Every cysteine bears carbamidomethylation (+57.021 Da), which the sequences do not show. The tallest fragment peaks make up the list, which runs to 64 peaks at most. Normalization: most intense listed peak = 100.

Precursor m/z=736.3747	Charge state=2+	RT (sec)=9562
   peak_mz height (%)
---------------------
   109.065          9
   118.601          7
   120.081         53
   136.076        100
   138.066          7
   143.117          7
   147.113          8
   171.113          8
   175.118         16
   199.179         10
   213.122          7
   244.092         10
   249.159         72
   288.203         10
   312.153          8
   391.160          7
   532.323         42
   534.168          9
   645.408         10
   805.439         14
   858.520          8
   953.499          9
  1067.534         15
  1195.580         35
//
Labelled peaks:
175.12: y1 +R
288.20: y2 +L
532.32: y4 +PF
645.41: y5 +L
805.44: y6 +C
1067.53: y8 +DF
249.16: a2
244.09: int QD
391.16: int QDF
120.08: imm. F
136.08: imm. Y
Candidate: YIQDFCLPFLR - very strong
Formula: C70H102N16O17S
Theoretical neutral mass: 1470.7330 Da
Matched intensity: 73%
Backbone bonds with an ion: 6 of 10
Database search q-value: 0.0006
Protein match: E3 ubiquitin-protein ligase UBR3 (Ubr3, Q5U430)
Position in protein: 1646-1656
Measured neutral mass: 1470.735 Da
Residues whose order the peaks leave open: Y1-Q3, D4-F5, P8-F9

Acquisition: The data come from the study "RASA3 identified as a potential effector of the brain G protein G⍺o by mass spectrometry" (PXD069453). Origin (species): Mus musculus. Protein cleavage by trypsin. MS2 spectra: HCD, acquired on Q Exactive Plus.